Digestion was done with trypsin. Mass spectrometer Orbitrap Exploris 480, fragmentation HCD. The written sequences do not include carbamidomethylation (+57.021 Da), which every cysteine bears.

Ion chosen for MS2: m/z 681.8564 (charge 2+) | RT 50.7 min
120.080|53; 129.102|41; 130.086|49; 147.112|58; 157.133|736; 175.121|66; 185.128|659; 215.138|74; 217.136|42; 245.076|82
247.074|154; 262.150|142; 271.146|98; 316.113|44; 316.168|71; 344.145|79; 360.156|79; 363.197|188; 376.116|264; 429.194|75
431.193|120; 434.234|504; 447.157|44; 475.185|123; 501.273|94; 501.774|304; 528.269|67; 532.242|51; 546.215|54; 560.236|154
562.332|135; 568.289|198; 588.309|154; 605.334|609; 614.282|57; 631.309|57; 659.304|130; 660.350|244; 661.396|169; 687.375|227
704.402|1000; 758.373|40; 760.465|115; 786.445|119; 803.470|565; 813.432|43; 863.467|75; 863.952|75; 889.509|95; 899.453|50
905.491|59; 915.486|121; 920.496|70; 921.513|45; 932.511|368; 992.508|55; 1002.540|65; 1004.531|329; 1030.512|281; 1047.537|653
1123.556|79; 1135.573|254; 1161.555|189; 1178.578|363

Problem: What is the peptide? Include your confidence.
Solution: ALMDEVVK(+43.01)ATSR (very likely)

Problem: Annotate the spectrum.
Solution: 175.121 [y1 +R]; 262.150 [y2 +S]; 363.197 [y3 +T]; 434.234 [y4 +A]; 605.334 [y5 +K(+43.01)]; 704.402 [y6 +V]; 803.470 [y7 +V]; 932.511 [y8 +E]; 1047.537 [y9 +D]; 1178.578 [y10 +M]; 185.128 [b2 +AL]; 316.168 [b3 +M]; 431.193 [b4 +D]; 560.236 [b5 +E]; 659.304 [b6 +V]; 758.373 [b7 +V]; 588.309 [y5-NH3]; 687.375 [y6-NH3]; 786.445 [y7-NH3]; 915.486 [y8-NH3]; 1030.512 [y9-NH3]; 1161.555 [y10-NH3]; 157.133 [a2]; 532.242 [a5]; 631.309 [a6]; 245.076 [int. DE]; 247.074 [int. MD]; 344.145 [int. DEV]; 360.156 [int. LMD]; 376.116 [int. MDE]; 475.185 [int. MDEV]